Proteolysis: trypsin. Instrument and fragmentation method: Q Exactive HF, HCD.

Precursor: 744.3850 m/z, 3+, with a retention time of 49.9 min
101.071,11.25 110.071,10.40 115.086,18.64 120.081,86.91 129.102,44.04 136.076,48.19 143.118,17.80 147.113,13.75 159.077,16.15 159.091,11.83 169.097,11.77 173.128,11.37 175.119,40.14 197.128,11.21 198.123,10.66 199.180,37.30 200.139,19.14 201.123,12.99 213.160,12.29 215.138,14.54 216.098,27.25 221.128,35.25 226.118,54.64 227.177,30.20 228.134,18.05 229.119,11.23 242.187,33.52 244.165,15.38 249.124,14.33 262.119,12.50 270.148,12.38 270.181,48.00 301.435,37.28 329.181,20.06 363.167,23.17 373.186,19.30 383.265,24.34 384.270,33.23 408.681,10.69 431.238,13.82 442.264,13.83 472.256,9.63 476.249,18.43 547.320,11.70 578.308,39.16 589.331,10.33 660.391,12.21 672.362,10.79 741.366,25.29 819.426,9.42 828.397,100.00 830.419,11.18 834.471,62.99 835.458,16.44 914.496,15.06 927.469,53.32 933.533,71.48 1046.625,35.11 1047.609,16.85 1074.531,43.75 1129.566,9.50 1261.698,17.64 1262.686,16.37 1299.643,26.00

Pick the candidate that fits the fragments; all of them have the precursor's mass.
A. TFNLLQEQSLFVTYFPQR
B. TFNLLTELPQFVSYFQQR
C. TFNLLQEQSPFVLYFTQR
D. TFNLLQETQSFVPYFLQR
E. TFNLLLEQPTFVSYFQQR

TFNLLTELPQFVSYFQQR, listed as B. Series b and y, matched ions: 5 for A, 13 for B, 5 for C, 5 for D and 11 for E.

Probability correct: 0.99
Explained peaks:
828.397 y6+
120.081 imm(F)
927.469 y7+
136.076 imm(Y)
1074.531 y8+
175.119 y1+
578.308 y4+
221.128 a2+
1299.643 y10+
741.366 y5+
363.167 b3+
373.186 internal-PQF
476.249 b4+
914.496 b8-H2O+
249.124 b2+
442.264 internal-NLLT
431.238 y3+
101.071 imm(Q)
672.362 b6-H2O+
589.331 b5+
472.256 internal-PQFV
819.426 b7+